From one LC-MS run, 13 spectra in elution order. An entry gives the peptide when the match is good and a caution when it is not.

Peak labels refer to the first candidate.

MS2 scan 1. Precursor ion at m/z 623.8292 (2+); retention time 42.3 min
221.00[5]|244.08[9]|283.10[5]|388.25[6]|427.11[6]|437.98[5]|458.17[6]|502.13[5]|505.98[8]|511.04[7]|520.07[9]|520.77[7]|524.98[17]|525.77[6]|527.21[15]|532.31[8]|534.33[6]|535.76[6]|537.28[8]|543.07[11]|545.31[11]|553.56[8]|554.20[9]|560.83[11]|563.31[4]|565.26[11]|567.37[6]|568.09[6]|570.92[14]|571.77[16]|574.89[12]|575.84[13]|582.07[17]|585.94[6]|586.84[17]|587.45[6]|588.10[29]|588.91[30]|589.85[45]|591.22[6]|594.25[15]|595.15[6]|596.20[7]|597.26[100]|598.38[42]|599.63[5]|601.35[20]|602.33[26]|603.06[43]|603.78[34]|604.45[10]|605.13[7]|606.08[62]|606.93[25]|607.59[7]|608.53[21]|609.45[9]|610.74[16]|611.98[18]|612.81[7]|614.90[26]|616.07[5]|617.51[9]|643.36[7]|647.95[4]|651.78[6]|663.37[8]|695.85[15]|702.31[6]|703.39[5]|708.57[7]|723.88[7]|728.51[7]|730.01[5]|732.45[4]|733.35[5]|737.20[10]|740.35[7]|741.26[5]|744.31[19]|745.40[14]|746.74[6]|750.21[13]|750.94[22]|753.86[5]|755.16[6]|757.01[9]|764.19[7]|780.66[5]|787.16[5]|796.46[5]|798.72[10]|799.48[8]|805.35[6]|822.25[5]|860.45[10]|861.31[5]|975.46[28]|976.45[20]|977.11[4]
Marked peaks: y3+ +KLK = 388.25, y7+ = 860.45, y8+ +D = 975.46, b4+ = 502.13, b6+ +LE = 744.31, b5-H2O+ = 597.26, a2+ = 244.08, precursor-H2O++ = 614.90, b5-H2O+ iso1 = 598.38, y7+ iso1 = 861.31, y8+ iso1 = 976.45
Leading candidate: (+57.02)-TIDDLEDKLK, 0.35

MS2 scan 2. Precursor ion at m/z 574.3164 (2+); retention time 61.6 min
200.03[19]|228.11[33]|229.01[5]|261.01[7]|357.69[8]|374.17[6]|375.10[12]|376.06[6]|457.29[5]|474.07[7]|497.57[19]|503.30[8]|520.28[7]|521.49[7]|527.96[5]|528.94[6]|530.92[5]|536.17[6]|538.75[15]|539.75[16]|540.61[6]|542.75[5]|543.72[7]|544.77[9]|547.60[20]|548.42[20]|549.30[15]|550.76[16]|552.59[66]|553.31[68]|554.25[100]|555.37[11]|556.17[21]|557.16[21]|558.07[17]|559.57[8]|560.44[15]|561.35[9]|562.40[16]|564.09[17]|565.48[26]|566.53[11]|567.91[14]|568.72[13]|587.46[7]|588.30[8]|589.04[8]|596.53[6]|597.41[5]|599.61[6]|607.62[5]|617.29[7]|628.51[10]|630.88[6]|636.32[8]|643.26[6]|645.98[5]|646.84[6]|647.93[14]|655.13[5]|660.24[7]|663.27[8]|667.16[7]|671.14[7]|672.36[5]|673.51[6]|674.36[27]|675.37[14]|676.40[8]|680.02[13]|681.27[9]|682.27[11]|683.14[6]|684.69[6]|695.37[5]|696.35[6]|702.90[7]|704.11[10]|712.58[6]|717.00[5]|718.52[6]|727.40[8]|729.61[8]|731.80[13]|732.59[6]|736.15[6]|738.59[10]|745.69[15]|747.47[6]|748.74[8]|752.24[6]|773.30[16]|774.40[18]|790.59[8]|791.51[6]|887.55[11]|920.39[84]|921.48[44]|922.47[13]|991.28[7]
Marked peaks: y2+ +NK = 261.01, y3+ +I = 374.17, y4+ +W = 560.44, y5+ +N = 674.36, y6+ +V = 773.30, y7+ +F = 920.39, b2+ +(+57.02)-VA = 228.11, b3+ +F = 375.10, b5+ +VN = 588.30, b6+ +W = 774.40, b7+ +I = 887.55, a2+ = 200.03, precursor-H2O++ = 565.48, y5+ iso1 = 675.37, y7+ iso1 = 921.48
Leading candidate: (+57.02)-VAFVNWINK, 0.85
Modifications: carbamidomethylation on the N-terminus; Elemental formula: C55H82N14O13; Monoisotopic mass: 1146.6186 Da; Matched intensity: 26%; Order not shown by the fragments: V1-A2, N8-K9

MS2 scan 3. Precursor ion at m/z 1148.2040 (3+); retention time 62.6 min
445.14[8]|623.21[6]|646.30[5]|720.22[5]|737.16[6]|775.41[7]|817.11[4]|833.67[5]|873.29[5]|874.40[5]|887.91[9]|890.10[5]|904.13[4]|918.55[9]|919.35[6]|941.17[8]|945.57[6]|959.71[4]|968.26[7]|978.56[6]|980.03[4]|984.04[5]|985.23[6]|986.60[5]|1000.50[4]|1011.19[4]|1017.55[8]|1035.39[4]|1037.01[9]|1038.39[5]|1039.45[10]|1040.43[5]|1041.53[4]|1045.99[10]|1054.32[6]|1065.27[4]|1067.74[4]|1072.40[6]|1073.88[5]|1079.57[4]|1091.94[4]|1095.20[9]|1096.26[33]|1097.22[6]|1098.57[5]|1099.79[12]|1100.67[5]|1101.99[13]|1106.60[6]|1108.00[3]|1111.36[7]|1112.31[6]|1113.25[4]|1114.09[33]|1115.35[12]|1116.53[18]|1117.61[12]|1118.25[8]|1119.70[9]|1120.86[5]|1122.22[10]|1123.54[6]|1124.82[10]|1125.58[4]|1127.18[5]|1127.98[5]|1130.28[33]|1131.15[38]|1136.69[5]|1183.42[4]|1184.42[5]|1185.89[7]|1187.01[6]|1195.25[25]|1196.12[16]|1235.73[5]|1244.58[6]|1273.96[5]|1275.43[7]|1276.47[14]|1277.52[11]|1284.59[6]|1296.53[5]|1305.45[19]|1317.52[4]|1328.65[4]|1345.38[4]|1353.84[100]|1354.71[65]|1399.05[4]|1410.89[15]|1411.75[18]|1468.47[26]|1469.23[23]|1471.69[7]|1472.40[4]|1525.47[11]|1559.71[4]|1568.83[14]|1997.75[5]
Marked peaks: y4+ = 445.14, y8+ = 775.41, y10+ +AV = 945.57, y14+ = 1317.52, y16+ +PG = 1471.69, y17++ +H(+57.02) = 833.67, y19++ +AV = 918.55, y20++ +V = 968.26, y21++ +V = 1017.55, y23++ +PE = 1130.28, y24++ +E = 1195.25, y26++ +GY = 1305.45, y27++ +P = 1353.84, y28++ +N = 1410.89, y28+++ = 941.17, y29++ +D = 1468.47, y31+++ +SI = 1045.99, y32+++ +F = 1095.20, b5+ = 623.21, b6+ +N = 737.16, b10+ = 1183.42, b17++ = 986.60, b20++ +PGG = 1091.94, b6-NH3+ = 720.22, b8-H2O+ = 873.29
Leading candidate: C(+57.02)FSIDNPGYEPEVVAVH(+57.02)PGGDTVAVGGTDGNVR, 0.85
Modifications: carbamidomethylation on C1 and carbamidomethylation on H17; Elemental formula: C147H224N42O52S; Monoisotopic mass: 3441.5895 Da; Matched intensity: 34%; Order not shown by the fragments: S3-I4, G8-Y9, P11-E12, A15-V16, P18-G19, D21-V23, A24-V25, G26-D29, G30-R33

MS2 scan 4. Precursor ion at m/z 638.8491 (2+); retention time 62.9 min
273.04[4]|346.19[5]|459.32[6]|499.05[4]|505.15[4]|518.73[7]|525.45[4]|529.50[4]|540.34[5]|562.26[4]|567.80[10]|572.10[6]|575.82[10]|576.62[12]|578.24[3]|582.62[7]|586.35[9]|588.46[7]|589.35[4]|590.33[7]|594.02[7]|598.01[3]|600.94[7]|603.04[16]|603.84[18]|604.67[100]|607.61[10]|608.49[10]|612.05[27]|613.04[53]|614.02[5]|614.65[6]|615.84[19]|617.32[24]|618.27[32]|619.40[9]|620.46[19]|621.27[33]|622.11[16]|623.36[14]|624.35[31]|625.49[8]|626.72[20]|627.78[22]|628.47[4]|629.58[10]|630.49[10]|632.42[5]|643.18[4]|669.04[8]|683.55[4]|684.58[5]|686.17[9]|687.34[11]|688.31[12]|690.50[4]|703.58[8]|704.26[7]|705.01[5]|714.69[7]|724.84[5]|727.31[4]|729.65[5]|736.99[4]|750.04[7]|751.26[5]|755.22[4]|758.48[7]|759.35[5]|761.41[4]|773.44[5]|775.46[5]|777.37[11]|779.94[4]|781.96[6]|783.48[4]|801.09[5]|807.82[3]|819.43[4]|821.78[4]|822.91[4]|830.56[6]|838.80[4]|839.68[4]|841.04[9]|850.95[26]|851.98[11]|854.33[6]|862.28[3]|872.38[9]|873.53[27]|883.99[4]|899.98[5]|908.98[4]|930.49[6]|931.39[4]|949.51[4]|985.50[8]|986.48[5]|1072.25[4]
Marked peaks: y3+ +AQK = 346.19, y4+ +L = 459.32, y7+ +DAL = 758.48, y8+ +N = 872.38, b5-NH3+ = 617.32, b6-H2O+ = 687.34, b6-NH3+ = 688.31, y9+ or b9-NH3+ = 985.50
Leading candidate: (+57.02)-FSLNDALLAQK, 0.35

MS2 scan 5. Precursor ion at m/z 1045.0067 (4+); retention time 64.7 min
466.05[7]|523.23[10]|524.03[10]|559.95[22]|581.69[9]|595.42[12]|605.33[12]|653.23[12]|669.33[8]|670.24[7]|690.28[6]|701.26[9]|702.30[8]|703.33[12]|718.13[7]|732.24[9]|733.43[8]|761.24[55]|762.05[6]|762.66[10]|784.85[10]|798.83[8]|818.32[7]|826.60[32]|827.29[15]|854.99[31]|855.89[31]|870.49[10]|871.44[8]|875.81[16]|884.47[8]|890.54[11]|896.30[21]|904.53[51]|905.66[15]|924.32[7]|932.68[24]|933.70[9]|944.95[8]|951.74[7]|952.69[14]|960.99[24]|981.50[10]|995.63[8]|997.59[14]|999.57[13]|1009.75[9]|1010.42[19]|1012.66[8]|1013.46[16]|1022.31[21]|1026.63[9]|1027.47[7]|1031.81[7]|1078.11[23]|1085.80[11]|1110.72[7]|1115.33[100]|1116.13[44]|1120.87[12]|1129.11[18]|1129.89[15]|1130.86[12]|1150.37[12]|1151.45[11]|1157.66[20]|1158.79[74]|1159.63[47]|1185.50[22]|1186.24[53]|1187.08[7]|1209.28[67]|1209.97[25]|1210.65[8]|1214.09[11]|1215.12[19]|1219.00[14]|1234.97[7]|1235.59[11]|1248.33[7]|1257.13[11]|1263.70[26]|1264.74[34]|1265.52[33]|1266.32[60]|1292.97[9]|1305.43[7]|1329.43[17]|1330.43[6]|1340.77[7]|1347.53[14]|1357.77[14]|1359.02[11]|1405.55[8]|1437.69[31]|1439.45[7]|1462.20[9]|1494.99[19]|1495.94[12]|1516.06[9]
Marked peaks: none made
Leading candidate: no peptide assigned

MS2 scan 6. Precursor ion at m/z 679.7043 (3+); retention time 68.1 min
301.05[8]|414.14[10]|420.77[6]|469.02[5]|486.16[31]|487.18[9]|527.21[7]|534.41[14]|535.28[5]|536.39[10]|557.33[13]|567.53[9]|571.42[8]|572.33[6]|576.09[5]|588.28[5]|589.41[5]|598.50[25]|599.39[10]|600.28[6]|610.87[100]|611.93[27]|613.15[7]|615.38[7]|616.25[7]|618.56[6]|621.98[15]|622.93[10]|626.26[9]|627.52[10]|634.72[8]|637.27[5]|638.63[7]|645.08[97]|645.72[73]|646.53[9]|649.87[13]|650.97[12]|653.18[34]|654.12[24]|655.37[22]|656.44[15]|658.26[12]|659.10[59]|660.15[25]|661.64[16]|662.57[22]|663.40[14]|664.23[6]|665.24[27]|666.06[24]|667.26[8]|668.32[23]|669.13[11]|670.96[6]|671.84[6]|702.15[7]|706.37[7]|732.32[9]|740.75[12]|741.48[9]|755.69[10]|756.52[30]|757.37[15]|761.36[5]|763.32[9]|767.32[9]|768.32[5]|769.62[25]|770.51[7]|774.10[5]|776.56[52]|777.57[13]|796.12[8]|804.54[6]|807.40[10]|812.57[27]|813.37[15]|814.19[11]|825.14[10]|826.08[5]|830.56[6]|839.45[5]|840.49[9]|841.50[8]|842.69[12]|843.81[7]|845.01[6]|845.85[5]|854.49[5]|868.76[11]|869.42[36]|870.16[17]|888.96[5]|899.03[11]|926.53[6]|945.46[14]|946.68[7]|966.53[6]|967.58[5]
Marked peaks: y4+ = 486.16, y5+ +A = 557.33, y9++ = 536.39, y12++ +NLL = 706.37, y14++ +IV = 812.57, y15++ +L = 869.42, b2+ +(+57.02)-DQ = 301.05, b3+ +L = 414.14, b5+ +IV = 626.26, b8+ +NLL = 966.53, b13++ = 776.56, b14++ +P = 825.14, b15++ +Q = 888.96, y4+ iso1 = 487.18
Leading candidate: (+57.02)-DQLIVNLLKEEQAPQNK, 0.65; or D(+57.02)QLIVNLLKEEQAPQNK, 0.10
Too few site-determining ions to place the modification firmly.

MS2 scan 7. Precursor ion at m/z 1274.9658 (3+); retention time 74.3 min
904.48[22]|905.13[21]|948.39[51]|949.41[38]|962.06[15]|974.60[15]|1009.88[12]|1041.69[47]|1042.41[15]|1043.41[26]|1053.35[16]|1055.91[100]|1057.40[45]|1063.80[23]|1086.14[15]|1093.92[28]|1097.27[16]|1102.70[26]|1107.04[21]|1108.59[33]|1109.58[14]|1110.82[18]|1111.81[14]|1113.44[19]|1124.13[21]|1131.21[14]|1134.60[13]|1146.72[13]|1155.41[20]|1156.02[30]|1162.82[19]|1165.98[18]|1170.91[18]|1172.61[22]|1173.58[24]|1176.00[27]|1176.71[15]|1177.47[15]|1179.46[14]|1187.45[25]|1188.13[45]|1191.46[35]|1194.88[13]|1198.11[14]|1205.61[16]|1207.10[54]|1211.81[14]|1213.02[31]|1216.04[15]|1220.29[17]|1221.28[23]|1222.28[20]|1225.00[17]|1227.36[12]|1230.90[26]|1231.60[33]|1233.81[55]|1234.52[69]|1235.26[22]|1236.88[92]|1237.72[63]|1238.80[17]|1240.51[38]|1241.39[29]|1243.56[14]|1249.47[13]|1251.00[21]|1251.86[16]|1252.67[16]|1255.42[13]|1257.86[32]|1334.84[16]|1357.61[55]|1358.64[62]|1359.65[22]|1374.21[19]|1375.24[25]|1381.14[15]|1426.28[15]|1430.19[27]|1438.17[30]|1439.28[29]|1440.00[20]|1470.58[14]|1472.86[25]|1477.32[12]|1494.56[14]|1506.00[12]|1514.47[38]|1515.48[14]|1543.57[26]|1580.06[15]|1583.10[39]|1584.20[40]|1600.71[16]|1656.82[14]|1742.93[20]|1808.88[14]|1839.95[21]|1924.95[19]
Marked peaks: y8+ = 948.39, y12+ = 1357.61, y13+ +D = 1472.86, y16+ +AQH = 1808.88, y19++ +TAT = 1041.69, y22++ +DID = 1213.02, y29++ = 1583.10, y29+++ = 1055.91, y34+++ = 1236.88, b20++ = 1043.41, b22++ +QH = 1176.00, b23++ +D = 1233.81, b26++ +PAL = 1374.21, b27++ +Q = 1438.17, b29++ +PL = 1543.57, y8+ iso1 = 949.41
Leading candidate: DFPIAN(+0.98)GDRQSPVDIDTATAQHDPALQPLLISYDK, 0.60; or DFPIANGDRQ(+0.98)SPVDIDTATAQHDPALQPLLISYDK, 0.05
Too few site-determining ions to place the modification firmly.

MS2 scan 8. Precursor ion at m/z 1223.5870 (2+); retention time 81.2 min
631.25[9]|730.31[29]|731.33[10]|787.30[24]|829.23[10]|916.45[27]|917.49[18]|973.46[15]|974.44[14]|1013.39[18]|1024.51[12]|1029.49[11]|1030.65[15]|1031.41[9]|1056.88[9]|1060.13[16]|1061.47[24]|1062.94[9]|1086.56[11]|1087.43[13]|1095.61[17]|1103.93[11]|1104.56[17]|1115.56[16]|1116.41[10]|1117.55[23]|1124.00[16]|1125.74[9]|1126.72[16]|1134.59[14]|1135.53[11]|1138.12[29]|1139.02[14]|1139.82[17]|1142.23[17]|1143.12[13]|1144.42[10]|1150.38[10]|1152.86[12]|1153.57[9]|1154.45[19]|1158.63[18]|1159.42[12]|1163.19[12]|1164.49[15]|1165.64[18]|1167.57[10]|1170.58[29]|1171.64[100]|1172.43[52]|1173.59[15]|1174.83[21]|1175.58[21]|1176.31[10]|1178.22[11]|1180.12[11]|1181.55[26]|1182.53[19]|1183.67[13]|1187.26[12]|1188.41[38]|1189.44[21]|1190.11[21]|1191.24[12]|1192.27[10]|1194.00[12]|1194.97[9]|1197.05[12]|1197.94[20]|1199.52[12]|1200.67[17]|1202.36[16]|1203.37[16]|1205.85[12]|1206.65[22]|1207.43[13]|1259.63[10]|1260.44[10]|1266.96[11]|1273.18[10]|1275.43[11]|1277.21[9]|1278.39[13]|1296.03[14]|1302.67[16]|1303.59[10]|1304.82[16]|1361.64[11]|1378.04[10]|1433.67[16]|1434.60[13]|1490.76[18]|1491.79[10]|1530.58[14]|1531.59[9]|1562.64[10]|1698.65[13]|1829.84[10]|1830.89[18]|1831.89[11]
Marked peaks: y5+ = 631.25, y6+ +V = 730.31, y8+ +SV = 916.45, y9+ +L = 1029.49, y12+ +DSA = 1302.67, y13+ +M = 1433.67, y14+ +E = 1562.64, y17+ +GPL = 1829.84, y20++ +EAC(+57.02) = 1095.61, b9+ = 1013.39, b10+ +M = 1144.42, b11+ +D = 1259.63, b14+ +SAL = 1530.58, b16-H2O+ = 1698.65, y6+ iso1 = 731.33, y8+ iso1 = 917.49, y12+ iso1 = 1303.59, y13+ iso1 = 1434.60, b14+ iso1 = 1531.59
Leading candidate: (+57.02)-AQEAC(+57.02)GPLEMDSALSVVQNLEK, 0.60

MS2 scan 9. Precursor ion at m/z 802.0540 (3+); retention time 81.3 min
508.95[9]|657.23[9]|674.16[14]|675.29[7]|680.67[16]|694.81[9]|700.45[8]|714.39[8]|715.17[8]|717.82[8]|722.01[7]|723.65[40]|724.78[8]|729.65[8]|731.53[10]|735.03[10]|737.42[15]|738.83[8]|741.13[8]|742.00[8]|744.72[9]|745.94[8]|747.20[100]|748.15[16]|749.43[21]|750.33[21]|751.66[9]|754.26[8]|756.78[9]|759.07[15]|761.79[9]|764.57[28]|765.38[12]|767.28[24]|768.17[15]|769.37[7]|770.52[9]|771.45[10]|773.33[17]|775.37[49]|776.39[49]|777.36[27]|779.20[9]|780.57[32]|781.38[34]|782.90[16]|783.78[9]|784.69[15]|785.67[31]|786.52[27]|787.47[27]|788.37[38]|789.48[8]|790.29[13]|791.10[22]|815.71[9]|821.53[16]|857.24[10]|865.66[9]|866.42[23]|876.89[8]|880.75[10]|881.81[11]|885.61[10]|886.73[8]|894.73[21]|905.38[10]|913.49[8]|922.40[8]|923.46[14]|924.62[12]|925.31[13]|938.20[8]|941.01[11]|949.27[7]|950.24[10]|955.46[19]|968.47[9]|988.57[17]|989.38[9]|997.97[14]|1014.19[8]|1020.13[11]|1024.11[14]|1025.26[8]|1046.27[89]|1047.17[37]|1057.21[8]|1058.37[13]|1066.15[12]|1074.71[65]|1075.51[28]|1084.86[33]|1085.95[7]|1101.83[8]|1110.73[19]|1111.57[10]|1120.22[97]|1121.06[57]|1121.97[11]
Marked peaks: y6+ = 674.16, y7+ +T = 775.37, b7+ = 771.45, b12++ = 694.81, b13++ +Q = 759.07, b16++ +LTG = 894.73, b18++ +GH(+57.02) = 1020.13, b19++ +E = 1084.86, b19+++ = 723.65, b20++ +A = 1120.22, b20+++ = 747.20, b7-NH3+ = 754.26, y6+ iso1 = 675.29
Leading candidate: ARGEELDEDLFLQLTGGH(+57.02)EAF, 0.30

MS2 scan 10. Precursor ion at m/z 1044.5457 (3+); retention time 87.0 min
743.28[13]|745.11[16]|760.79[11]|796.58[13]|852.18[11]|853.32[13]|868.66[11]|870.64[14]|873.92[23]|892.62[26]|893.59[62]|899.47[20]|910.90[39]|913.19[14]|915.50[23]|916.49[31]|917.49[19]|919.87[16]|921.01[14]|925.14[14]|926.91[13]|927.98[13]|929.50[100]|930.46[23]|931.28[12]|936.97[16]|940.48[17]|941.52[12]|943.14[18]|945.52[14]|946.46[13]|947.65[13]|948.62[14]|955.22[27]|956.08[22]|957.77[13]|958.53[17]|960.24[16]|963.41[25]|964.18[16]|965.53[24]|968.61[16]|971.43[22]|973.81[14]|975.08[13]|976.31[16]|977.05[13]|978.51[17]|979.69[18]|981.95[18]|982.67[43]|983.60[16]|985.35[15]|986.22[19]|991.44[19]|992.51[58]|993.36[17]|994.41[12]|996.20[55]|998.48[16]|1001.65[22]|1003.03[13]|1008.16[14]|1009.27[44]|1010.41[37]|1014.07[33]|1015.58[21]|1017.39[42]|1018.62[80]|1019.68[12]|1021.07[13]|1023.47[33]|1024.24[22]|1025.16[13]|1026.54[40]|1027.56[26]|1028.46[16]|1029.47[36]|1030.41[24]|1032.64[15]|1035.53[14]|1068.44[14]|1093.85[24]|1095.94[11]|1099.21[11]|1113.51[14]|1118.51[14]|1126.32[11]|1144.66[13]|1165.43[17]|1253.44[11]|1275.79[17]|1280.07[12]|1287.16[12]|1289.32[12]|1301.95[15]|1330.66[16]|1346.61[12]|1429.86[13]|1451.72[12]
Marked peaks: y16++ = 893.59, y23++ = 1287.16, y24++ +S = 1330.66, y26++ +EL = 1451.72, b8+ = 916.49, b9+ +V = 1015.58, b11+ +FI = 1275.79, b12+ +A = 1346.61, b8+ iso1 = 917.49
Leading candidate: (+57.02)-TAELSPFIVFIAPTDQGTQTEALQQLQK, 0.35

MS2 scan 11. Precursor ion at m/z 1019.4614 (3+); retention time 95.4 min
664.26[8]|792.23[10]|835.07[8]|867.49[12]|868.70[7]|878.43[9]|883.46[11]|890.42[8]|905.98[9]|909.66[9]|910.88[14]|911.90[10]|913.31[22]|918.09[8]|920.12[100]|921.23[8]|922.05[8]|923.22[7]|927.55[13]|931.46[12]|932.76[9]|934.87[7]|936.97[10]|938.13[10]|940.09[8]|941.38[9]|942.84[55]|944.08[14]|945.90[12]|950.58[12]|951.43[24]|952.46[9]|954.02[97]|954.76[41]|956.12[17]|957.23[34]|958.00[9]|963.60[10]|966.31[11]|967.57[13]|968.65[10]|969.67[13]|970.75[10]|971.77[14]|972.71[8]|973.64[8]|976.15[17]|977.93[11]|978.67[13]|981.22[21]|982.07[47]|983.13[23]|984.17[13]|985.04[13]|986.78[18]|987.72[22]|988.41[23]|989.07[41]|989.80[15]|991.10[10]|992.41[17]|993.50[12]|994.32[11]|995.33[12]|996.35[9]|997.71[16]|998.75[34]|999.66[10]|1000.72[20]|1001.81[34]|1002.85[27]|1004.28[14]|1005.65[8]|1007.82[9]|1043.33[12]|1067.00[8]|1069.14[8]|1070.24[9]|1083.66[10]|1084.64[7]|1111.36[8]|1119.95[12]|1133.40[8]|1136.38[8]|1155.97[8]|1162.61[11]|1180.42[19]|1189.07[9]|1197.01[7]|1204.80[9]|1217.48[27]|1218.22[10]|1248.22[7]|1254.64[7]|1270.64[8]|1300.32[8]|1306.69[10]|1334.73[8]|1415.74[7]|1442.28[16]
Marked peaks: y5+ = 664.26, y6+ +Q = 792.23, y7+ +Q = 920.12, y8+ +Y = 1083.66, y20++ = 1204.80, y22++ +FG = 1306.69, b11+ = 1180.42, b19++ = 1069.14, b21++ +QQ = 1197.01, b22++ +F = 1270.64, b23++ +Q = 1334.73, b18++ or y16-H2O++ = 987.72, y7+ iso1 = 921.23, y8+ iso1 = 1084.64
Leading candidate: DISEFGEAESDIHDLVSEYQQFQDVR, 0.50

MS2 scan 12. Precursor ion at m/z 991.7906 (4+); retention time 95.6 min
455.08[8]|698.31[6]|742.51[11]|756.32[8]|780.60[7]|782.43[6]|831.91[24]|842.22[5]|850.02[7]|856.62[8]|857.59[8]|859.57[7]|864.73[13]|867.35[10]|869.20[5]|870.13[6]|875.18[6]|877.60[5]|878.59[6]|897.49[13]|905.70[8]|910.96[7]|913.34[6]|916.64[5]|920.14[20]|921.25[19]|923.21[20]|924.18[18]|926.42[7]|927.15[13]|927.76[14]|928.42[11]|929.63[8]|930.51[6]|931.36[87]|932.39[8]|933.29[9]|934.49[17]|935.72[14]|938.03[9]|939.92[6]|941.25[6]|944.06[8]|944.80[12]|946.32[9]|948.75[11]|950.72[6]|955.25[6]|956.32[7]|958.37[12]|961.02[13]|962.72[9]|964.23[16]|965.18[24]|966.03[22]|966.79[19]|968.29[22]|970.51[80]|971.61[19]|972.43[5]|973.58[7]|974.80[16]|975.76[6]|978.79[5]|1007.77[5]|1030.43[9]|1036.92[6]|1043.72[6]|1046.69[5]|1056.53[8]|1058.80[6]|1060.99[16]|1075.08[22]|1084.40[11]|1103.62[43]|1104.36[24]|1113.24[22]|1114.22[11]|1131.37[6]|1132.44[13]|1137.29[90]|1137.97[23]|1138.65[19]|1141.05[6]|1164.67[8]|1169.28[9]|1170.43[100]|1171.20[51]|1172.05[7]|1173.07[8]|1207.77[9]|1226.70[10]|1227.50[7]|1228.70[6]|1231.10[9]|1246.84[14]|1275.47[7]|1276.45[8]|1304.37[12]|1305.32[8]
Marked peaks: y20++ = 1113.24, y30+++ = 1103.62, y31+++ +T = 1137.29
Leading candidate: AVGNIVTGDDIQTQVILNC(+57.02)SALQSLLHLLSSPKESIK selected as M+2, 0.60

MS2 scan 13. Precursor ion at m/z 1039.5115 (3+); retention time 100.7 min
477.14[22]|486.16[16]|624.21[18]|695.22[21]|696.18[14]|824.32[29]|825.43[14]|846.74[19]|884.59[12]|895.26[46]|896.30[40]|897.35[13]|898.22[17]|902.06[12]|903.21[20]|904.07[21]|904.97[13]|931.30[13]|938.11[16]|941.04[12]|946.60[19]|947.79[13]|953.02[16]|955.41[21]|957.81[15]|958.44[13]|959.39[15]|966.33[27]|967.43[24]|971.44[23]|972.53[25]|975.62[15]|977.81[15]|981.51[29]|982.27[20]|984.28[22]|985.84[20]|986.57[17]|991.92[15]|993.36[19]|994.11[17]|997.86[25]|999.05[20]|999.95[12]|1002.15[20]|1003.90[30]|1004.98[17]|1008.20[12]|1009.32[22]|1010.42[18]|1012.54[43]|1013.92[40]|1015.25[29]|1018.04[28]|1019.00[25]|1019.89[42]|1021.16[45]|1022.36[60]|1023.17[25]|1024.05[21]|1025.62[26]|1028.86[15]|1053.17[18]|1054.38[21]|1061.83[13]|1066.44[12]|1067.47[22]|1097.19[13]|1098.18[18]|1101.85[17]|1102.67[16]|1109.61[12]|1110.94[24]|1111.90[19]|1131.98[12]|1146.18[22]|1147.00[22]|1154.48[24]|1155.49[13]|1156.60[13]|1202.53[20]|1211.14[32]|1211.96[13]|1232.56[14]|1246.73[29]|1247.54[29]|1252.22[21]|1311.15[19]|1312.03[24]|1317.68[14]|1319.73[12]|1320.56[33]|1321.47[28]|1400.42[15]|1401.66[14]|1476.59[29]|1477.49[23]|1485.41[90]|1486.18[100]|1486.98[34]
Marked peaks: y4+ = 477.14, y5+ +F = 624.21, y6+ +A = 695.22, y7+ +E = 824.32, y8+ +A = 895.26, y9+ +A = 966.33, y11+ +TS = 1154.48, b8+ = 1021.16, b17++ = 981.51, b20++ +TSA = 1110.94, b22++ +AE = 1211.14, b23++ +A = 1246.73, b24++ +F = 1320.56, b27++ +C(+57.02)AV = 1485.41, y7+ iso1 = 825.43, y11+ iso1 = 1155.49
Leading candidate: C(+57.02)LDFWSLVKDNSIIAQATSAAEAFC(+57.02)AVK selected as M+1, 0.45; or C(+57.02)LDFWSLVKDN(+0.98)SIIAQATSAAEAFC(+57.02)AVK, 0.05
Deamidation and a 13C precursor both add about 1 Da.

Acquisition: Proteins were subjected to digestion with trypsin. Fragmentation was done with CID. MS2 resolution: low (0.5 m/z tolerance).